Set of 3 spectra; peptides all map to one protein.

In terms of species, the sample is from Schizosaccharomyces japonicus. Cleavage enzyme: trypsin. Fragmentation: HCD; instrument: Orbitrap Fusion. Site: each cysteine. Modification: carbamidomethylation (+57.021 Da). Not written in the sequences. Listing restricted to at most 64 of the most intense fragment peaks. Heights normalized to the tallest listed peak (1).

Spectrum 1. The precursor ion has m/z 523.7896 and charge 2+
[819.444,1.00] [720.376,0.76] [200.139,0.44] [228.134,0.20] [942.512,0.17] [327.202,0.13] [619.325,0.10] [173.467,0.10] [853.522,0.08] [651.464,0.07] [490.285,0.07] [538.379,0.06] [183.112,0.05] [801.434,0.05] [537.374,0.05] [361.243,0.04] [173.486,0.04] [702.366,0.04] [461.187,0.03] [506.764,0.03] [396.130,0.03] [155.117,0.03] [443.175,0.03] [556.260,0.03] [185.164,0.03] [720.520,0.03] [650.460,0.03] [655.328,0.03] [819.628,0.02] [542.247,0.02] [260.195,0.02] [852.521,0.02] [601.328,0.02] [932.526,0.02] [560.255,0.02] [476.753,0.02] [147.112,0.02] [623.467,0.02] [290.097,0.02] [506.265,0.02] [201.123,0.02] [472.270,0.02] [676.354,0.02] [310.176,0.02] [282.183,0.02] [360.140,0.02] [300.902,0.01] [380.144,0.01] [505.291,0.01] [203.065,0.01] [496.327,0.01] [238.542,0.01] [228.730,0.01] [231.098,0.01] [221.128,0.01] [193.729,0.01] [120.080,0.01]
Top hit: NLVTEETIK - firm
Assigned peaks:
[819.444,1.00](y7) [720.376,0.76](y6) [200.139,0.44](a2) [228.134,0.20](b2) [942.512,0.17](n/a) [327.202,0.13](b3) [619.325,0.10](y5) [173.467,0.10](n/a) [853.522,0.08](n/a) [651.464,0.07](n/a) [490.285,0.07](y4) [538.379,0.06](n/a) [183.112,0.05](internal VT-H2O) [801.434,0.05](y7-H2O) [537.374,0.05](n/a) [361.243,0.04](y3) [173.486,0.04](n/a) [702.366,0.04](y6-H2O) [461.187,0.03](internal TEET) [506.764,0.03](n/a) [396.130,0.03](n/a) [155.117,0.03](n/a) [443.175,0.03](n/a) [556.260,0.03](n/a) [185.164,0.03](n/a) [720.520,0.03](n/a) [650.460,0.03](n/a) [655.328,0.03](n/a) [819.628,0.02](n/a) [542.247,0.02](n/a) [260.195,0.02](y2) [852.521,0.02](n/a) [601.328,0.02](n/a) [932.526,0.02](y8) [560.255,0.02](n/a) [476.753,0.02](n/a) [147.112,0.02](y1) [623.467,0.02](n/a) [290.097,0.02](n/a) [506.265,0.02](n/a) [201.123,0.02](internal VT) [472.270,0.02](y4-H2O) [676.354,0.02](n/a) [310.176,0.02](b3-NH3) [282.183,0.02](n/a) [360.140,0.02](internal TEE) [300.902,0.01](n/a) [380.144,0.01](n/a) [505.291,0.01](n/a) [203.065,0.01](n/a) [496.327,0.01](n/a) [238.542,0.01](n/a) [228.730,0.01](n/a) [231.098,0.01](internal TE) [221.128,0.01](n/a) [193.729,0.01](n/a) [120.080,0.01](n/a)

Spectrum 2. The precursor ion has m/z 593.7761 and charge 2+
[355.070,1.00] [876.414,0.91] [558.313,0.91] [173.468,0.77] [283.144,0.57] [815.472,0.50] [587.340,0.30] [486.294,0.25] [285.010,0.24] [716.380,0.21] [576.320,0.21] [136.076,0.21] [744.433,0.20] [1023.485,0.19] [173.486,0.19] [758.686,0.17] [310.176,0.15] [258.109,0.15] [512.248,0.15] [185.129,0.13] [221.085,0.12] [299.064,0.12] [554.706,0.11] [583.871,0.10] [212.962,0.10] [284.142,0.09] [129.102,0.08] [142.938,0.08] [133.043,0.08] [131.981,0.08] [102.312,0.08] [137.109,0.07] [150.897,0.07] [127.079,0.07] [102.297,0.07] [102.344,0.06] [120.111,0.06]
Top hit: YFCETPLEK - firm
Assigned peaks:
[355.070,1.00](n/a) [876.414,0.91](y7) [558.313,0.91](n/a) [173.468,0.77](n/a) [283.144,0.57](a2) [815.472,0.50](n/a) [587.340,0.30](y5) [486.294,0.25](y4) [285.010,0.24](n/a) [716.380,0.21](y6) [576.320,0.21](n/a) [136.076,0.21](Y immonium) [744.433,0.20](n/a) [1023.485,0.19](y8) [173.486,0.19](n/a) [758.686,0.17](n/a) [310.176,0.15](n/a) [258.109,0.15](n/a) [512.248,0.15](y8^2) [185.129,0.13](n/a) [221.085,0.12](n/a) [299.064,0.12](n/a) [554.706,0.11](n/a) [583.871,0.10](n/a) [212.962,0.10](n/a) [284.142,0.09](n/a) [129.102,0.08](y1-H2O) [142.938,0.08](n/a) [133.043,0.08](C(cam) immonium) [131.981,0.08](n/a) [102.312,0.08](n/a) [137.109,0.07](n/a) [150.897,0.07](n/a) [127.079,0.07](n/a) [102.297,0.07](n/a) [102.344,0.06](n/a) [120.111,0.06](n/a)

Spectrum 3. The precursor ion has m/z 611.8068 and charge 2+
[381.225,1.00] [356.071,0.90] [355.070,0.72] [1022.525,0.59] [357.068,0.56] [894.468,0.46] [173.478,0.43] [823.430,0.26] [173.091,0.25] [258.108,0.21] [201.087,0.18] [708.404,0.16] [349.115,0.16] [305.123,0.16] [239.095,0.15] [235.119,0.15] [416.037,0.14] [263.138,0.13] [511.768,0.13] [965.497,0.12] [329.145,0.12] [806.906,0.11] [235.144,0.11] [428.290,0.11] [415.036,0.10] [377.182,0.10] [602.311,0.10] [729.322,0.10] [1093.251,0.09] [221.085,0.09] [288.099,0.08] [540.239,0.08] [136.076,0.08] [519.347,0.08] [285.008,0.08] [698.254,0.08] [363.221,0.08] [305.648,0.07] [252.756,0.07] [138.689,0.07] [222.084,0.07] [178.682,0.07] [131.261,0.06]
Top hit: AEGAADDLVPHK - firm
Assigned peaks:
[381.225,1.00](y3) [356.071,0.90](n/a) [355.070,0.72](n/a) [1022.525,0.59](y10) [357.068,0.56](n/a) [894.468,0.46](y8) [173.478,0.43](n/a) [823.430,0.26](y7) [173.091,0.25](a2) [258.108,0.21](b3) [201.087,0.18](b2) [708.404,0.16](y6) [349.115,0.16](n/a) [305.123,0.16](n/a) [239.095,0.15](n/a) [235.119,0.15](n/a) [416.037,0.14](n/a) [263.138,0.13](n/a) [511.768,0.13](y10^2) [965.497,0.12](y9) [329.145,0.12](b4) [806.906,0.11](n/a) [235.144,0.11](n/a) [428.290,0.11](n/a) [415.036,0.10](n/a) [377.182,0.10](n/a) [602.311,0.10](n/a) [729.322,0.10](n/a) [1093.251,0.09](n/a) [221.085,0.09](n/a) [288.099,0.08](n/a) [540.239,0.08](n/a) [136.076,0.08](n/a) [519.347,0.08](n/a) [285.008,0.08](n/a) [698.254,0.08](n/a) [363.221,0.08](n/a) [305.648,0.07](n/a) [252.756,0.07](n/a) [138.689,0.07](n/a) [222.084,0.07](n/a) [178.682,0.07](n/a) [131.261,0.06](n/a)

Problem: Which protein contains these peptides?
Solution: Glucose-6-phosphate isomerase (pgi1, B6JWR1).

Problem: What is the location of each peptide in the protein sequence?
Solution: NLVTEETIK (63-71), YFCETPLEK (311-319), AEGAADDLVPHK (452-463).

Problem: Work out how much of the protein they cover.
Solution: 30 of its 550 residues (5%).